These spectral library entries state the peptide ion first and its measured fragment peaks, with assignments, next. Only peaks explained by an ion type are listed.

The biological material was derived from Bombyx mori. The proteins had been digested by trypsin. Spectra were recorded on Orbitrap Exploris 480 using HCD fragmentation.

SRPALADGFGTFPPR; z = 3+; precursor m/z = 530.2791
(158.093;0.153) y1-NH3; (175.120;1.000) y1; (227.116;0.162) b2-NH3; (272.172;0.195) y2;
(352.199;0.294) y3-NH3; (369.226;0.754) y3; (412.233;0.170) b4; (497.320;0.145) a5;
(516.294;0.364) y4; (525.320;0.337) b5; (596.356;0.166) b6; (617.346;0.147) y5;
(656.355;0.278) y6-H2O; (674.364;0.570) y6; (711.380;0.372) b7; (768.404;0.732) b8
Chance of being right: 0.99